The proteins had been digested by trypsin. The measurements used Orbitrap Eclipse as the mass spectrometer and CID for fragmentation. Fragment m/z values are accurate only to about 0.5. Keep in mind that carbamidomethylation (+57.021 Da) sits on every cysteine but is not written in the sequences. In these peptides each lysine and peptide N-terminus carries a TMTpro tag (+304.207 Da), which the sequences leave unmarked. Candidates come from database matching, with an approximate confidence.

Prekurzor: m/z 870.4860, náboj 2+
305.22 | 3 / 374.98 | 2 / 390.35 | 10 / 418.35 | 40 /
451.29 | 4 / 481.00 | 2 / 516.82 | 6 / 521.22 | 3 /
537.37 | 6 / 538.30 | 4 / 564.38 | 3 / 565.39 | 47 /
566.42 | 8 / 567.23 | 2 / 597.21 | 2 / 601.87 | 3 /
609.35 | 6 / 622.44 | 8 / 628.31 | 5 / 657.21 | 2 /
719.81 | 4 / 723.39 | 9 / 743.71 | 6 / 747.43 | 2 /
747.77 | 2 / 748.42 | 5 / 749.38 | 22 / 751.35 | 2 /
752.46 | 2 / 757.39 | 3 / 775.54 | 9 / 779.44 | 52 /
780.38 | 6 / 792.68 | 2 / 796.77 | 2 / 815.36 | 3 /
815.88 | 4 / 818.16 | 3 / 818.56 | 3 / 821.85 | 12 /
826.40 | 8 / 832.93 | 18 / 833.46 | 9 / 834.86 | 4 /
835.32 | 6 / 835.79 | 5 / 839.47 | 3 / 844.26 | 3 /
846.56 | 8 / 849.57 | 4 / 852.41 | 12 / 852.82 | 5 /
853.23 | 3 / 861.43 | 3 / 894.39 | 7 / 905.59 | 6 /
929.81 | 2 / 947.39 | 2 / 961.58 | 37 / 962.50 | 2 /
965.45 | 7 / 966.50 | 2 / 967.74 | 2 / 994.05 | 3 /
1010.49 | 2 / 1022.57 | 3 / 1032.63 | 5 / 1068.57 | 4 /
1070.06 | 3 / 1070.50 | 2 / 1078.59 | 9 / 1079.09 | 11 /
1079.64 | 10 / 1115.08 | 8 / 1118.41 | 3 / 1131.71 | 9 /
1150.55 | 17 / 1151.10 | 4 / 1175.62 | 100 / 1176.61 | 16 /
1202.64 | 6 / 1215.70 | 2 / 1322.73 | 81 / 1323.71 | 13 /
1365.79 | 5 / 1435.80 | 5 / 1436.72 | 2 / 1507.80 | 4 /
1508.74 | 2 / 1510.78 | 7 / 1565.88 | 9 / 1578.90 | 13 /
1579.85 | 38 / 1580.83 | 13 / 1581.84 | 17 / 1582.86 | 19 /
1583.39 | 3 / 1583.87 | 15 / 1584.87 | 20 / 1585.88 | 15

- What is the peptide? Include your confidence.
  LFPLADAVAYAER (prob. 0.99)

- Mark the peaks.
  390.35 = a1+, 418.35 = b1+, 521.22 = y4-NH3+, 537.37 = a2+, 538.30 = y4+, 565.39 = b2+, 566.42 = b2+ M+1, 609.35 = y5+, 747.43 = a4+, 775.54 = b4+, 779.44 = y7+, 780.38 = y7+ M+1, 818.56 = a5+, 846.56 = b5+, 894.39 = y8+, 947.39 = y9-H2O+, 961.58 = b6+, 962.50 = b6+ M+1, 965.45 = y9+, 966.50 = y9+ M+1, 1032.63 = b7+, 1078.59 = y10+, 1131.71 = b8+, 1175.62 = y11+, 1176.61 = y11+ M+1, 1202.64 = b9+, 1322.73 = y12+, 1323.71 = y12+ M+1, 1365.79 = b10+, 1565.88 = b12+